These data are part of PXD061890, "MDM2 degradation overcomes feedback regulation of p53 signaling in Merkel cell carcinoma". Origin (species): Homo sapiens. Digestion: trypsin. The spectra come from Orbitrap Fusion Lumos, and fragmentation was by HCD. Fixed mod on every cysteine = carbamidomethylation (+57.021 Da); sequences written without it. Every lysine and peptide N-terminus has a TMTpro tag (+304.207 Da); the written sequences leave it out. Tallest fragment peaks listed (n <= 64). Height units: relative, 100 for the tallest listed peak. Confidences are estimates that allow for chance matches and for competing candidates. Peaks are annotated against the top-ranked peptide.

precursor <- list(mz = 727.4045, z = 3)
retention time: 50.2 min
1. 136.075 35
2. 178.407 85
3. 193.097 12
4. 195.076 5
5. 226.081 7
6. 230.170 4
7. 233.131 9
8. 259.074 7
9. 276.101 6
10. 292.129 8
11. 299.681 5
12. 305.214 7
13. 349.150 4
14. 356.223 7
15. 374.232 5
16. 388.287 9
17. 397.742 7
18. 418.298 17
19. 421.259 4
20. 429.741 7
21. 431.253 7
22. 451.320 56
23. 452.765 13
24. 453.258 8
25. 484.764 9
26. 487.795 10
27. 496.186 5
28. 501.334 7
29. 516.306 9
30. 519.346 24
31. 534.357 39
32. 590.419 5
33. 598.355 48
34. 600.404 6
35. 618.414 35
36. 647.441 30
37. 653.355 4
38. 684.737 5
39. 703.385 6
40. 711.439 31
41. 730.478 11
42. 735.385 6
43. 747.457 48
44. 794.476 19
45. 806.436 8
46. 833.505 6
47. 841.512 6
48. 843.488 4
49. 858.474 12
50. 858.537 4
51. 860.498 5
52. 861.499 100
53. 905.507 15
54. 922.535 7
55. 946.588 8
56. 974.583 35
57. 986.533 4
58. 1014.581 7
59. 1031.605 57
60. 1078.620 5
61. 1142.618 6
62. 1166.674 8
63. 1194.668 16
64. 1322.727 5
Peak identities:
ion	m/z
y1 +K	451.320
y2 +M[Oxidation]	598.355
y2++	299.681
y3 +L	711.439
y3++	356.223
y4 +M[Oxidation]	858.474
y4++	429.741
y5 +Q	986.533
b1 +L	418.298
b2 +T	519.346
b3 +V	618.414
b4 +E	747.457
b5 +N	861.499
b6 +I	974.583
b7 +G	1031.605
b8 +Y	1194.668
b9 +Q	1322.727
y2-CH4SO	534.357
y3-CH4SO	647.441
y4-CH4SO	794.476
y4-CH4SO++	397.742
y5-CH4SO	922.535
y7-CH4SO	1142.618
b2-H2O	501.334
b3-H2O	600.404
b5-H2O	843.488
b7-NH3	1014.581
a3	590.419
a5	833.505
a6	946.588
a8	1166.674
int QM[Oxidation]	276.101
int YQ	292.129
int GYQ	349.150
int GYQM[Oxidation]	496.186
imm(Y)	136.075
cleaved tag	305.214
Proposed peptide: LTVENIGYQM[Oxidation]LM[Oxidation]K (99%)
Molecular formula: C84[13C]14H164N18[15N]4O28S2
Precursor mass error: +1.8 ppm
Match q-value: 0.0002
Species: Homo sapiens